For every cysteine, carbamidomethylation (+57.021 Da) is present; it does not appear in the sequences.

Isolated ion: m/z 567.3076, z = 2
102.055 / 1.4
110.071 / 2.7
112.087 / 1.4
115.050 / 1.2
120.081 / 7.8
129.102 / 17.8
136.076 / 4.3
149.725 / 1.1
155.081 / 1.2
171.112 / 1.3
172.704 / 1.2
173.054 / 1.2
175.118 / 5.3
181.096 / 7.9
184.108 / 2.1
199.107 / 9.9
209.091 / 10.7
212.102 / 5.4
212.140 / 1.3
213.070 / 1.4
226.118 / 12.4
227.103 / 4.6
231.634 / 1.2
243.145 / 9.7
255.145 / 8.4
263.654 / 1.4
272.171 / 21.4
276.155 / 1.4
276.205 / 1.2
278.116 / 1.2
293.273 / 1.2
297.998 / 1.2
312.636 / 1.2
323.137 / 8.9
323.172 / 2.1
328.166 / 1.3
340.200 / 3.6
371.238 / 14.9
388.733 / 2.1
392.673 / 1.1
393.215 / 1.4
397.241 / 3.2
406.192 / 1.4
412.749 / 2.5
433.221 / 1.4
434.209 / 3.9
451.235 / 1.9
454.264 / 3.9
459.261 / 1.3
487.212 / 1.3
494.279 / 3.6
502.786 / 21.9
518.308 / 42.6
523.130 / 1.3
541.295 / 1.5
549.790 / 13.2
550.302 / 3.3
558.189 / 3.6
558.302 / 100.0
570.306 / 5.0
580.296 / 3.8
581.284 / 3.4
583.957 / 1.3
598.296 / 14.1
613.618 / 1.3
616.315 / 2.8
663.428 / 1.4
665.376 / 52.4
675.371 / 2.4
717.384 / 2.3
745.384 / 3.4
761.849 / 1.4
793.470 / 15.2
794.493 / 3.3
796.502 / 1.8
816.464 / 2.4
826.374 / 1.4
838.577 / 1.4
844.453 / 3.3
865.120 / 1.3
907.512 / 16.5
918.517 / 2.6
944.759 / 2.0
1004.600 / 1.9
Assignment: EPNKFFVPR, high, 99%
Modified residues: none | Elemental formula: C54H80N14O13 | Matched intensity: 74% | Backbone bonds with an ion: 8 of 8 | Protein match: Glycogen phosphorylase, muscle form (PYGM, P11217) | Organism: Homo sapiens
Peak annotations: 558.302 is parent-H2O^2 | 665.376 is y_5 | 518.308 is y_4 | 502.786 is y_8^2 | 272.171 is y_2 | 907.512 is y_7 | 793.470 is y_6 | 371.238 is y_3 | 598.296 is b_5-H2O | 226.118 is b_4-H2O^2 | 209.091 is b_2-H2O | 199.107 is a_2 | 243.145 is internal NK | 323.137 is b_3-H2O | 255.145 is y_2-NH3 | 120.081 is immonium F | 212.102 is internal PN | 175.118 is y_1 | 227.103 is b_2 | 454.264 is y_7^2 | 494.279 is y_8-NH3^2 | 340.200 is internal PNK | 397.241 is y_6^2 | 616.315 is b_5 | 184.108 is internal PN-CO | 451.235 is b_4-H2O | 112.087 is immonium R-NH3 | 102.055 is a_1

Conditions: Material from Homo sapiens was analysed. Digest: trypsin. Precursor fragmentation: HCD.